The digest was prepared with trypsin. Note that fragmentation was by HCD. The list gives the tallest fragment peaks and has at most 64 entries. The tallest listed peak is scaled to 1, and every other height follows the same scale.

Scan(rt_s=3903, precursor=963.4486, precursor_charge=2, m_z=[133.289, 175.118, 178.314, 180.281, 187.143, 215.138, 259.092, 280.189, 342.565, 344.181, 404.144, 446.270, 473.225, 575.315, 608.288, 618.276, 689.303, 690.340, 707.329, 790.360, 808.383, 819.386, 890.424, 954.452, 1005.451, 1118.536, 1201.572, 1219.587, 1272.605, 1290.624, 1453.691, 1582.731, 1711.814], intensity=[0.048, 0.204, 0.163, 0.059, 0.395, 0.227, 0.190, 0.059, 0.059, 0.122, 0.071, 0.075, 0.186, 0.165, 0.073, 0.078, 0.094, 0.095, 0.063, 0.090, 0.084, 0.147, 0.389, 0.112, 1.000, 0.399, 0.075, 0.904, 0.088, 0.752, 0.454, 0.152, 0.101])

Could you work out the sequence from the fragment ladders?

The precursor m/z of 963.4486 at charge 2+ translates to a neutral mass of 1924.883 Da.

For the y series, read from the C-terminus and start from water plus a proton (19.018):
y1 175.118: +156.100 = R
y 446.270: +271.152 = an unresolved gap
y 575.315: +129.045 = E
y 690.340: +115.025 = D
y 819.386: +129.046 = E
y 890.424: +71.038 = A
y 1005.451: +115.027 = D
y 1118.536: +113.085 = L/I
y 1219.587: +101.051 = T
y 1290.624: +71.037 = A
y 1453.691: +163.067 = Y
y 1582.731: +129.040 = E
MH+ minus the last y ion: 343.16 = an unresolved gap

b series, read from the N-terminus, beginning at a proton (1.007):
b2 215.138: +214.131 = a gap (could be L/I + T, in either order)
b3 344.181: +129.043 = E
b4 473.225: +129.044 = E
b6 707.329: +234.104 = a gap (could be A + Y, or F + S, or H + P, in either order)
b7 808.383: +101.054 = T

What the steps support is (214.131 Da)EEYATLDAEDE(271.152 Da)R; they leave the rest open. Read L as L or I.

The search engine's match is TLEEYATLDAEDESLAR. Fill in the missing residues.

The gap of 214.131 is TL, calculated 214.132.
The gap of 271.152 is SLA, calculated 271.153.
The whole peptide comes to 1924.890 Da, against 1924.883 measured.

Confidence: firm, 99%
Annotation:
| m/z | ion |
|---|---|
| 175.118 | y1 |
| 187.143 | a2 |
| 215.138 | b2 |
| 259.092 | int(EE) |
| 344.181 | b3 |
| 446.270 | y4 |
| 473.225 | b4 |
| 575.315 | y5 |
| 618.276 | b5-18 |
| 690.340 | y6 |
| 707.329 | b6 |
| 790.360 | b7-18 |
| 808.383 | b7 |
| 819.386 | y7 |
| 890.424 | y8 |
| 954.452 | p-18^2 |
| 1005.451 | y9 |
| 1118.536 | y10 |
| 1201.572 | y11-18 |
| 1219.587 | y11 |
| 1272.605 | y12-18 |
| 1290.624 | y12 |
| 1453.691 | y13 |
| 1582.731 | y14 |